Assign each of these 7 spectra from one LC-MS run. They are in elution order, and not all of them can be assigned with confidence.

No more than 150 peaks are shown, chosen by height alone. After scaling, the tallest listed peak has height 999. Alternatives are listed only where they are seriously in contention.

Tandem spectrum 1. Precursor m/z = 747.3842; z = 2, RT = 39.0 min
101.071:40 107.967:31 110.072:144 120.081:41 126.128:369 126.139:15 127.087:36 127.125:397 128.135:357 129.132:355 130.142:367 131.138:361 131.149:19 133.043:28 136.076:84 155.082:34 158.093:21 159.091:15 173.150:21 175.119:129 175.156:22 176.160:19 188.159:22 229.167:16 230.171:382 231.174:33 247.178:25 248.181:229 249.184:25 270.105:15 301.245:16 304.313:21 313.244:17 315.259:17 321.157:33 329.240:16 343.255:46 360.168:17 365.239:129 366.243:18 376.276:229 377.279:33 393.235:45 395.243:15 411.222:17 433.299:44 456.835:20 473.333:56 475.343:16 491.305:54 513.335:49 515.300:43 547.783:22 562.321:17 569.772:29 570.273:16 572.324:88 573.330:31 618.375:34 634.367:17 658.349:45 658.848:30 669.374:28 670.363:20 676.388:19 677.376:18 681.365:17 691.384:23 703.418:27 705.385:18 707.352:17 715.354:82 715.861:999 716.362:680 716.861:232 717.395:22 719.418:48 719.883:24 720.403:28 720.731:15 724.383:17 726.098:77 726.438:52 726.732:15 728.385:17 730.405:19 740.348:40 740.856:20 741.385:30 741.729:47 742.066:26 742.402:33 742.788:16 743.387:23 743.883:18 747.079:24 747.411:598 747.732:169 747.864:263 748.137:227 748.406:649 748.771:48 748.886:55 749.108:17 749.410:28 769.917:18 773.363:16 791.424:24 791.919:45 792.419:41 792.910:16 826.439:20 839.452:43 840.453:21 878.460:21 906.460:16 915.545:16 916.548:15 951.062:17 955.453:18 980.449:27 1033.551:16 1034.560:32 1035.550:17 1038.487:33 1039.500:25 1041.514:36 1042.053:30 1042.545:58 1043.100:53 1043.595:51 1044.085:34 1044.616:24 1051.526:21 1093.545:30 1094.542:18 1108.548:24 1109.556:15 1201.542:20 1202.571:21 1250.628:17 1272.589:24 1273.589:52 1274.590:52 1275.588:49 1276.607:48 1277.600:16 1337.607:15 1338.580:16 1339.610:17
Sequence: unassigned
Neutral mass: 1492.754 Da

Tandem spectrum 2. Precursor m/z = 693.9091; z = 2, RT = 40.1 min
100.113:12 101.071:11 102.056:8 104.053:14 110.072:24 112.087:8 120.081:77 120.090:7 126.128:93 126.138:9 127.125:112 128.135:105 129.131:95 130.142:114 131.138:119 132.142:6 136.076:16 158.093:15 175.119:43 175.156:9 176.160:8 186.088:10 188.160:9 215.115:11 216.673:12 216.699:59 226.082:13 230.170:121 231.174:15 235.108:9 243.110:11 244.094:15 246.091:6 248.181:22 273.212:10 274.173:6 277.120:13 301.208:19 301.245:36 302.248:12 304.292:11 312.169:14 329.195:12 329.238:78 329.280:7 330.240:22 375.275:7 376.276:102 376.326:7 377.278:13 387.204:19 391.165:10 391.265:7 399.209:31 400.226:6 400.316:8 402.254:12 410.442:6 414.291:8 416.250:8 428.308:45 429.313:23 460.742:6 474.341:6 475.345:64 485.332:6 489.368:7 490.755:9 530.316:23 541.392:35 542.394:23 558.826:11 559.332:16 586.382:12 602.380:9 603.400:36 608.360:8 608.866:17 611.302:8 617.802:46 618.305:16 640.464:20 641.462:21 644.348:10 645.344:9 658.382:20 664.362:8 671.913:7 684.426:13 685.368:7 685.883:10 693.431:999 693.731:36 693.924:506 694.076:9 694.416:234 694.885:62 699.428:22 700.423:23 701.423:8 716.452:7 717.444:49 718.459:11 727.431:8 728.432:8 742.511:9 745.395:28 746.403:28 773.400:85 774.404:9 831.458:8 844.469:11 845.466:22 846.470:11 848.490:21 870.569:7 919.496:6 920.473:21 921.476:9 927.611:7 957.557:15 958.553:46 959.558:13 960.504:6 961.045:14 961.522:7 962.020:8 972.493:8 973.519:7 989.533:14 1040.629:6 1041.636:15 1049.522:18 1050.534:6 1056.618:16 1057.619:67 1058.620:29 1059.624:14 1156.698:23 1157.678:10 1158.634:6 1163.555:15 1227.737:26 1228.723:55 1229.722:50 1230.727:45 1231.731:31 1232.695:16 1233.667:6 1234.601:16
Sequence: (+229.16)-ALANQFLAPGR (prob. 0.40)
Neutral mass: 1385.804 Da
Identified fragments: 101.071 imm. Q | 112.087 imm. R-NH3 | 120.081 imm. F | 126.128 reporter ion | 127.125 reporter ion | 128.135 reporter ion | 129.131 reporter ion | 130.142 reporter ion | 131.138 reporter ion | 132.142 reporter ion isotope | 158.093 y1-NH3 | 175.119 y1 | 215.115 y2-NH3 | 230.170 whole tag | 231.174 whole tag isotope | 273.212 a1 | 301.208 b1 | 312.169 y3-NH3 | 329.195 y3 | 400.226 y4 | 414.291 b2 | 485.332 b3 | 727.431 b5 | 728.432 b5 isotope | 973.519 y9
Likely co-fragmented peptide: (+229.16)-ATQQDFENAMNQVK(+229.16) [z=3] - 376.276 y1 | 402.254 b2 | 475.345 y2 | 530.316 b3 | 603.400 y3 | 717.444 y4 | 773.400 b5 | 848.490 y5 | 920.473 b6 | 1163.555 b8

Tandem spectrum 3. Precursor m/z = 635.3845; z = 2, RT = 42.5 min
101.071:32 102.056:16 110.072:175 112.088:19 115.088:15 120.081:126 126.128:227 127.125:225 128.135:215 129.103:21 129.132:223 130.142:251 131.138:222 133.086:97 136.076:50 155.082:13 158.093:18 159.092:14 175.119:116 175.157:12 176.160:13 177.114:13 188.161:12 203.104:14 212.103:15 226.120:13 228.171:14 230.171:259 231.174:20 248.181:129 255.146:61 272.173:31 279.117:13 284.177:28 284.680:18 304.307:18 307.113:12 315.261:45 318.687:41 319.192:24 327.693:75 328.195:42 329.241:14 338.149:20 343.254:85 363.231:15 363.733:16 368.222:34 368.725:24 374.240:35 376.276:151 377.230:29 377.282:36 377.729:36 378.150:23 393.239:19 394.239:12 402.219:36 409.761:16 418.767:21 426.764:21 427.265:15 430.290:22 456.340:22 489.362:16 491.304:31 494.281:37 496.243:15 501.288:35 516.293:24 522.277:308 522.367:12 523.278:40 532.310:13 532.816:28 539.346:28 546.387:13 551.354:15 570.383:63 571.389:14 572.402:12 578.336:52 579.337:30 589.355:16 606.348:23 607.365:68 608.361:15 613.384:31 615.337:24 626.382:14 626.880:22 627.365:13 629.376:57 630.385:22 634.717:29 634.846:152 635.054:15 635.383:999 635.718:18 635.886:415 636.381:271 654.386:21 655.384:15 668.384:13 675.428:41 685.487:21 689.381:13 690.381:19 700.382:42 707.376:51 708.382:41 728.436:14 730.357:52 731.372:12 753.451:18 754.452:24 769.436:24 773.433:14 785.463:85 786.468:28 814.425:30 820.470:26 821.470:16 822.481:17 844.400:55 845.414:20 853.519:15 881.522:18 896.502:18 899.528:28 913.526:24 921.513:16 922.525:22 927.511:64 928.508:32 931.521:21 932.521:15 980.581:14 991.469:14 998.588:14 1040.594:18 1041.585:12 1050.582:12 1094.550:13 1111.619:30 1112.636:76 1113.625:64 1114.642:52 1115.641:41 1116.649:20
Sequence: (+229.16)-ILNPMTVPR (prob. 0.80)
Neutral mass: 1268.754 Da
Identified fragments: 112.088 imm. R-NH3 | 126.128 reporter ion | 127.125 reporter ion | 128.135 reporter ion | 129.132 reporter ion | 130.142 reporter ion | 131.138 reporter ion | 158.093 y1-NH3 | 175.119 y1 | 230.171 whole tag | 231.174 whole tag isotope | 255.146 y2-NH3 | 272.173 y2 | 315.261 a1 | 343.254 b1 | 456.340 b2 | 570.383 b3 | 571.389 b3 isotope | 626.382 precursor-H2O^2+ | 635.383 precursor^2+ | 635.886 precursor^2+ isotope | 700.382 y6 | 814.425 y7 | 899.528 b6 | 927.511 y8 | 928.508 y8 isotope | 980.581 b7-H2O | 998.588 b7

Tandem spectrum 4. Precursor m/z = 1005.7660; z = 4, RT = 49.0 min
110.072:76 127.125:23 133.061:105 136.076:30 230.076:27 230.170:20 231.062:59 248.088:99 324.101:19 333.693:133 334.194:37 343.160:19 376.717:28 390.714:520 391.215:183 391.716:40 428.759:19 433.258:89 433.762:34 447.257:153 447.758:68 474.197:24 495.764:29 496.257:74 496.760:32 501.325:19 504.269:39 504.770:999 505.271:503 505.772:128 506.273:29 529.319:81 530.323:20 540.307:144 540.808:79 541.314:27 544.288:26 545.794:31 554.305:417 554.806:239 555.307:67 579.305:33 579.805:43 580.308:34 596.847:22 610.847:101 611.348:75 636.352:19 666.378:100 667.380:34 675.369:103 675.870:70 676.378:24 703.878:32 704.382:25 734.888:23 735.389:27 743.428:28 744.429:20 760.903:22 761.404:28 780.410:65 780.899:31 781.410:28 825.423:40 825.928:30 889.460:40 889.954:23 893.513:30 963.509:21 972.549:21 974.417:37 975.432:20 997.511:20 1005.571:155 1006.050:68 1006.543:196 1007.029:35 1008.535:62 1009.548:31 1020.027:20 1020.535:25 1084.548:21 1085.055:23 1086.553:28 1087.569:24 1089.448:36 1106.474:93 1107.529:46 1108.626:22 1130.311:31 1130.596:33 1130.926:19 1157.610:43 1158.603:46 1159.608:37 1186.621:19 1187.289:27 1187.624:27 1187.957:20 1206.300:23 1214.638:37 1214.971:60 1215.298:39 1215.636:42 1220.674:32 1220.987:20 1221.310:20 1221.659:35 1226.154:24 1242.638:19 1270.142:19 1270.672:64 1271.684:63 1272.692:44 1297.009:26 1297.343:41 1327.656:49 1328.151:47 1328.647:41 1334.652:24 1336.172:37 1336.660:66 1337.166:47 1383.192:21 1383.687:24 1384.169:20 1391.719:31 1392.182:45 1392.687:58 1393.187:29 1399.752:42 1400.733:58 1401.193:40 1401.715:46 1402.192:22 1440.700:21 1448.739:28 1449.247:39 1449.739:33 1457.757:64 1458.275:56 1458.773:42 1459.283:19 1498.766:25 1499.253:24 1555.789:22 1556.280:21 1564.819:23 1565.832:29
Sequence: none found
Neutral mass: 4019.035 Da

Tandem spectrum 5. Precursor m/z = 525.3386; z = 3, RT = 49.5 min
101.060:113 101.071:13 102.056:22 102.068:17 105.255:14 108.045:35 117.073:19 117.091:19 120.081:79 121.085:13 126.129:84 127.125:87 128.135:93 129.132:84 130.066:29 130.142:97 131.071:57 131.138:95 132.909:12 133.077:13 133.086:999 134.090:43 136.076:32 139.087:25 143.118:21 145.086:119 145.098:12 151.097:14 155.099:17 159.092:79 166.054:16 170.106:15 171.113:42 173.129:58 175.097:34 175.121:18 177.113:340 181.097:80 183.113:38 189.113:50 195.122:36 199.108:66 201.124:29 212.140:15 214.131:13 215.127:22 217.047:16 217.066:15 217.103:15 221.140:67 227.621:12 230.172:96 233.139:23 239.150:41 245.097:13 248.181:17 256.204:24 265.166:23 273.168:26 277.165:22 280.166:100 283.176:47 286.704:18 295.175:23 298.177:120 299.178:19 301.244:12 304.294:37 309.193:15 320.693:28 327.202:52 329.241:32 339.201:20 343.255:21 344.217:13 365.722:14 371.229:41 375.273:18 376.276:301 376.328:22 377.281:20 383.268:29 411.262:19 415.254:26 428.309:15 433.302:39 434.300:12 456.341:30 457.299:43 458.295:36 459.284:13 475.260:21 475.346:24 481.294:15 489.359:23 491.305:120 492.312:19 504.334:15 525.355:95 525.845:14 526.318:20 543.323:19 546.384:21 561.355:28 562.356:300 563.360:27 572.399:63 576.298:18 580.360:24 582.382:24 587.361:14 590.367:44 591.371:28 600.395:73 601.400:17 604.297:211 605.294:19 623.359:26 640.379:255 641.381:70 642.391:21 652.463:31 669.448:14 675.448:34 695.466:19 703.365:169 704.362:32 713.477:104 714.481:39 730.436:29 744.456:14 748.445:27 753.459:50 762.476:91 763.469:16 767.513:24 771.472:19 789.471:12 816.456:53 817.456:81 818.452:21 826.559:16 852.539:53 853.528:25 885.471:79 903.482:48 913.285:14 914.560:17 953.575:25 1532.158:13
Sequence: (+229.16)-VIGTLLGTVDK(+229.16) (prob. 0.85)
Mods: a TMT 6/10/11-plex tag on the N-terminus and a TMT 6/10/11-plex tag on K11; Cleavages seen: 7 of 10; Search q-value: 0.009; Neutral mass: 1572.994 Da
Identified fragments: 126.129 reporter ion | 127.125 reporter ion | 128.135 reporter ion | 129.132 reporter ion | 130.142 reporter ion | 131.138 reporter ion | 230.172 whole tag | 301.244 a1 | 329.241 b1 | 365.722 y5-H2O^2+ | 376.276 y1 | 377.281 y1 isotope | 491.305 y2 | 492.312 y2 isotope | 572.399 a4 | 582.382 b4-H2O | 590.367 y3 | 591.371 y3 isotope | 600.395 b4 | 601.400 b4 isotope | 695.466 b5-H2O | 713.477 b5 | 714.481 b5 isotope | 730.436 y5-H2O | 748.445 y5 | 826.559 b6

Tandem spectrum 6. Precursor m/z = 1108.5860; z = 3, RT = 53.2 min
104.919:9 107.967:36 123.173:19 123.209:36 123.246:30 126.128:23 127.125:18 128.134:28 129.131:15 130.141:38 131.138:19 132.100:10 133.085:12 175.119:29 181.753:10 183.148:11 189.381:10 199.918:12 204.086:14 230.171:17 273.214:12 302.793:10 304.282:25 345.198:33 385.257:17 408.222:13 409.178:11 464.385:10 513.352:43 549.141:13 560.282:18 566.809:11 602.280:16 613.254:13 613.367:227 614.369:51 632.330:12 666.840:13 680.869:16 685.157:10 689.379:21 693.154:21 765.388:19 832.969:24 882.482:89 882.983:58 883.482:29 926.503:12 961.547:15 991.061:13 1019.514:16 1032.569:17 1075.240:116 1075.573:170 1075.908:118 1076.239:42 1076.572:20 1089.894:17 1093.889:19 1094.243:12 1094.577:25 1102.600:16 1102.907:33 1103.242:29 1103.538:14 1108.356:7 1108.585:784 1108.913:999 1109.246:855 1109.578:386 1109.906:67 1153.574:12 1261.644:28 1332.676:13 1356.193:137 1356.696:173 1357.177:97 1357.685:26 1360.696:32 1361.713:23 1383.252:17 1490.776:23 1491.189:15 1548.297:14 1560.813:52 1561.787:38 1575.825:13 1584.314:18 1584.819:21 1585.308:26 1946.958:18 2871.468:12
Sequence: none found
Neutral mass: 3322.736 Da

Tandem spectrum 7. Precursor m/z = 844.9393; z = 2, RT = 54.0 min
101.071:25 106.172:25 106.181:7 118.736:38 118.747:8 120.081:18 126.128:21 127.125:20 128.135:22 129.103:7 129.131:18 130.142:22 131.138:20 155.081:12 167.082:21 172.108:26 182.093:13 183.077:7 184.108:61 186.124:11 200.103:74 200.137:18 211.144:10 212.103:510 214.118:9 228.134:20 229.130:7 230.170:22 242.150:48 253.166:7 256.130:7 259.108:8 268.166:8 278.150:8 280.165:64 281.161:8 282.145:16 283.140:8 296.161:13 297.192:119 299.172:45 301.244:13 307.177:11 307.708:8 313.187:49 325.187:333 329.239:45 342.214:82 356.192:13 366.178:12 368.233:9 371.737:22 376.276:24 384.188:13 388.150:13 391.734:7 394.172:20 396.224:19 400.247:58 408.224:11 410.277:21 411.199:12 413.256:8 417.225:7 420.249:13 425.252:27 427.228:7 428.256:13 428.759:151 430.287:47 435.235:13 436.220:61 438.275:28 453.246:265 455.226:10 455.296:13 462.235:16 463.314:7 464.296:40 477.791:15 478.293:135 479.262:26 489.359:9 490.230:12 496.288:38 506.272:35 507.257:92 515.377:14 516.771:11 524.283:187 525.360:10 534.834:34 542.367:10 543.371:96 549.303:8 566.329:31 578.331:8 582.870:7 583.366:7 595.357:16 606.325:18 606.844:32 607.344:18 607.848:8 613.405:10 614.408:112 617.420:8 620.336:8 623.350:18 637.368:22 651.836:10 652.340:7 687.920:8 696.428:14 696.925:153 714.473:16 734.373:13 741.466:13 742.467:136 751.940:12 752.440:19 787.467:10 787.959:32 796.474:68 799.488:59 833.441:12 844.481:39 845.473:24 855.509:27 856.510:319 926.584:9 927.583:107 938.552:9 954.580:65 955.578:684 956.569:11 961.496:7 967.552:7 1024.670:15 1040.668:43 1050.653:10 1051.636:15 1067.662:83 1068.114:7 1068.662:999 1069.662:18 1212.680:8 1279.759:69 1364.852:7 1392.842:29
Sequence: not identified
Neutral mass: 1687.864 Da

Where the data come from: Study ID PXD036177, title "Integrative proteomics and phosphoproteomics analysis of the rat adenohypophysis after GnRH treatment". The sample was obtained from Rattus norvegicus. Sample details: material: adenohypophysis; multiplexed conditions: negative control and GnRH (gonadorelin) treated. enzyme=trypsin. Instrument: Q Exactive HF (fragmentation by HCD).